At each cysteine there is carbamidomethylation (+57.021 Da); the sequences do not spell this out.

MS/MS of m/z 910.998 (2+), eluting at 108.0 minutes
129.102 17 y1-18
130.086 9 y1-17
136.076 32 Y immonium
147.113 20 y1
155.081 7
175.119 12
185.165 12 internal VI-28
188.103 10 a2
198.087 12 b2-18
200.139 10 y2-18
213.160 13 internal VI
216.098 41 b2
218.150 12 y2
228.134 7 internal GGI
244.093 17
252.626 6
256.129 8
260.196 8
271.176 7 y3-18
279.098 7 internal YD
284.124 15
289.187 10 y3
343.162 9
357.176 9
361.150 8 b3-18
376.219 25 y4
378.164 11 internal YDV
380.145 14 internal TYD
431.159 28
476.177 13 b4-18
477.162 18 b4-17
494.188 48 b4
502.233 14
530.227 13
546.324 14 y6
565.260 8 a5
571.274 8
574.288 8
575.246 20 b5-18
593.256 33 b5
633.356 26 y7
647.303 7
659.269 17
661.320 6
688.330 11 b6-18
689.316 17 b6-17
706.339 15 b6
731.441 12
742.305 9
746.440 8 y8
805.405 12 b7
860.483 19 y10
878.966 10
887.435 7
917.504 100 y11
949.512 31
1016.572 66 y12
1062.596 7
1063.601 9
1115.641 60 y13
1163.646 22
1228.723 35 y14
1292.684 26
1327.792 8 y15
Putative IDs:
- NTYDVIVVGGGISGLSAAK - highly likely, 90%
Chemical formula: C80H133N21O27; Share of listed intensity explained: 71%; Bond coverage: 14 of 18; Protein: Amine oxidase (mao, A0A8P4KMH3); Residues: 6-24; Species: Dicentrarchus labrax; Neutral mass: 1819.981 Da; Residues whose order the peaks leave open: N1-T2, Y3-D4, G14-L15

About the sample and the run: The material is from Dicentrarchus labrax. The sample: material: liver; time: 85 days of feeding. The peptides result from digestion with trypsin. Note that the instrument was Q Exactive.